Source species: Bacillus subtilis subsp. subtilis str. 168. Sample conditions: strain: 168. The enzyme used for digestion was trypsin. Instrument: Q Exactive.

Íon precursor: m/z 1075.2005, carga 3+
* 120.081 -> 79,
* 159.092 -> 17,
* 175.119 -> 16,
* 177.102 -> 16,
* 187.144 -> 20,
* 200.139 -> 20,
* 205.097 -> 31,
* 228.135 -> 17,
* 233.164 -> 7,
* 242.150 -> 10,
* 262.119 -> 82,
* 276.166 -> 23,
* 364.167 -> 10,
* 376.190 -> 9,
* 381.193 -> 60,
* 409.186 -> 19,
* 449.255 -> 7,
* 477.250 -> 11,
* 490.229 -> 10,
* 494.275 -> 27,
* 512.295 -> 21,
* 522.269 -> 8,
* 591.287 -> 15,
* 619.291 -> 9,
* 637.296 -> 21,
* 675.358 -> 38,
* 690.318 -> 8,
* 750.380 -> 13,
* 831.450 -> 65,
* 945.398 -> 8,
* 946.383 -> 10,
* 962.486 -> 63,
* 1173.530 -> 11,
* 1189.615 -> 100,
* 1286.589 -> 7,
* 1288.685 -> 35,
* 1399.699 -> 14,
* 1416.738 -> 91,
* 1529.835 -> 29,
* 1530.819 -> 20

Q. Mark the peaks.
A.
175.119 → y1
276.166 → y2
512.295 → y4
675.358 → y5
831.450 → y7
962.486 → y8
1189.615 → y10
1288.685 → y11
1416.738 → y12
1529.835 → y13
205.097 → b2
262.119 → b3
409.186 → b4
522.269 → b5
637.296 → b6
750.380 → b7
494.275 → y4-H2O
1399.699 → y12-NH3
619.291 → b6-H2O
177.102 → a2
381.193 → a4
200.139 → NI-CO internal
228.135 → NI internal
242.150 → IQ internal
120.081 → imm. F
159.092 → imm. W

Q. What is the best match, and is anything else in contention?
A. FGGFLDLSADEWENIIQVNLMGVYHVTR
Conf.: 0.99